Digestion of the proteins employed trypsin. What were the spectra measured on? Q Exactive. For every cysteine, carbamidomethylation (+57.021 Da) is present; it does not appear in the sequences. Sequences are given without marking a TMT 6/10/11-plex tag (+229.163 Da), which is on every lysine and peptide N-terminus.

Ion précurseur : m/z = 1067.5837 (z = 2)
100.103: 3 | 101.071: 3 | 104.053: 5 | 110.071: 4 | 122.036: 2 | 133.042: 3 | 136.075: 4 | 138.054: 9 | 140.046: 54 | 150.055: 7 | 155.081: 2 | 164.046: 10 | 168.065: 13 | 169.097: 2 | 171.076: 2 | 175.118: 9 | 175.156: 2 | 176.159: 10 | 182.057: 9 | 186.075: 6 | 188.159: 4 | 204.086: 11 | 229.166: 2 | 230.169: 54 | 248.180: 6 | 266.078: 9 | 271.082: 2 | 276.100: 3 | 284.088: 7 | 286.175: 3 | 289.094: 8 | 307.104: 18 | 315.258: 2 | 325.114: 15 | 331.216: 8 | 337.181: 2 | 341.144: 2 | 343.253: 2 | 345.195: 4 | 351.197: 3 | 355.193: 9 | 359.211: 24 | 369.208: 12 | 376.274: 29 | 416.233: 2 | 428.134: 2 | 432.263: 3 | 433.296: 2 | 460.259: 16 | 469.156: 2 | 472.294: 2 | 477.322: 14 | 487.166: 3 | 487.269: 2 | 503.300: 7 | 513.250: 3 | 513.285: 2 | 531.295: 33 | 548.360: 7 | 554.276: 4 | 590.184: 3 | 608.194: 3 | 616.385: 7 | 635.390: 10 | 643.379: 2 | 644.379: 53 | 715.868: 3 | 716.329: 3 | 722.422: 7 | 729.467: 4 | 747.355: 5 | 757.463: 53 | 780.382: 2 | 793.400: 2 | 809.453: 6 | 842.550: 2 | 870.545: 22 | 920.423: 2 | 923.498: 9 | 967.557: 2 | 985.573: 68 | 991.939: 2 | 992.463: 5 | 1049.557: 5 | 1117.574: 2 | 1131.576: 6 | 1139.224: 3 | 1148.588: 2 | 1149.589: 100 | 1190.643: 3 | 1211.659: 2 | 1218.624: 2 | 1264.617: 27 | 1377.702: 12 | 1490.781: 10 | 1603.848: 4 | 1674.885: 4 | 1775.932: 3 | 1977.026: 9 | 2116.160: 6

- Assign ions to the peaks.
  376.274 → y1
477.322 → y2
548.360 → y3
635.390 → y4
722.422 → y5
809.453 → y6
923.498 → y7
1149.589 → y9
1264.617 → y10
1377.702 → y11
1490.781 → y12
359.211 → b1
460.259 → b2
531.295 → b3
644.379 → b4
757.463 → b5
870.545 → b6
985.573 → b7
1211.659 → b9
1131.576 → y9-H2O
513.285 → b3-H2O
967.557 → b7-H2O
331.216 → a1
432.263 → a2
503.300 → a3
616.385 → a4
729.467 → a5
842.550 → a6
286.175 → int TAL
341.144 → int PEN
230.169 → tag ion

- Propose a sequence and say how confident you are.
  ETALLIDPENSSSATK
Assignment confidence: 99%

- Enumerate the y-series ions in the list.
  y1, y2, y3, y4, y5, y6, y7, y9, y10, y11 and y12.

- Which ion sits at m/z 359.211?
  The ion b1 gives the peak at m/z 359.211; it corresponds to the first residue (E), charge 1+.